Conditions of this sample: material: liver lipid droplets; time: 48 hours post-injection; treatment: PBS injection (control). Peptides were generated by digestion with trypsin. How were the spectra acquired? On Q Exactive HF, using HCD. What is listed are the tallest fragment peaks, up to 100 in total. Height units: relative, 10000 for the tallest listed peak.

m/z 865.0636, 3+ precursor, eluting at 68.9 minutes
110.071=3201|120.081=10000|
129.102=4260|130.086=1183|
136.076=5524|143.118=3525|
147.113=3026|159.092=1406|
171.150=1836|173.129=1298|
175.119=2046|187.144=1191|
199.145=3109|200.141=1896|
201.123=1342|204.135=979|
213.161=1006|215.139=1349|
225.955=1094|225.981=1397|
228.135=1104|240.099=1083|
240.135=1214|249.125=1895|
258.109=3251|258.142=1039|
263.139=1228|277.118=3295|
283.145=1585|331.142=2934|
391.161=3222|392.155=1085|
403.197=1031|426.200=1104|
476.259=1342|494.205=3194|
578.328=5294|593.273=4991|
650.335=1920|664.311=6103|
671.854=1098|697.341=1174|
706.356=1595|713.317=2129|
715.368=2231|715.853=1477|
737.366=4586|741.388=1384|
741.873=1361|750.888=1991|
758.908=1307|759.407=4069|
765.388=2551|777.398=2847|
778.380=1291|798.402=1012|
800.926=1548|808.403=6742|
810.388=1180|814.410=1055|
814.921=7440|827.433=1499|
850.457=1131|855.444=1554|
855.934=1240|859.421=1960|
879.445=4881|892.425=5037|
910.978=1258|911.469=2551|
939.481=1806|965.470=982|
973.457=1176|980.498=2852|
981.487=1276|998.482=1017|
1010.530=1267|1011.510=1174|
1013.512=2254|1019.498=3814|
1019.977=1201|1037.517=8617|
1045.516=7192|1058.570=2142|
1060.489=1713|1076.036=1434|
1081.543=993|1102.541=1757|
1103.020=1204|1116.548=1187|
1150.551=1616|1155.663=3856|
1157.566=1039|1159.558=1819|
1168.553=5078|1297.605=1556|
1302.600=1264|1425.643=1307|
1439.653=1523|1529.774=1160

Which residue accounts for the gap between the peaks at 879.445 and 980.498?
The gap amounts to 101.053; the matching residue is threonine (T) at residue mass 101.048.

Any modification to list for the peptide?
Yes. Reportable: carbamidomethylation on the N-terminus and carbamidomethylation on C2.

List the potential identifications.
* [Carbamidomethyl]-LC[Carbamidomethyl]YVALDFEQEMGTAASSSSLEK: 0.90

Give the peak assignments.
120.08 is imm F; 129.10 is y1-H2O; 130.09 is y1-NH3; 136.08 is imm Y; 143.12 is a1; 147.11 is y1; 173.13 is internal SL-CO; 201.12 is internal SL; 240.10 is internal EQ-H2O; 249.13 is internal FE-CO; 258.11 is internal EQ; 258.14 is y2-H2O; 263.14 is internal YV; 277.12 is internal FE; 331.14 is b2; 494.21 is b3; 593.27 is b4; 650.34 is y6; 664.31 is b5; 713.32 is y14 2+; 737.37 is y7; 777.40 is b6; 808.40 is y8; 879.45 is y9; 892.43 is b7; 980.50 is y10; 1019.50 is y11-H2O; 1037.52 is y11; 1150.55 is y12-H2O; 1168.55 is b9; 1297.61 is y13; 1425.64 is b11

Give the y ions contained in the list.
y1, y6, y7, y8, y9, y10, y11, y13 and y14.

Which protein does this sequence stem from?
Actin cytoplasmic 1 (F2P81_014737, A0A6A4SGW7), residues 235 to 257; it is shared, with other genes numbering 3.

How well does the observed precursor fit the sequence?
The m/z should be 865.0647 in theory, so the error is -1.3 ppm.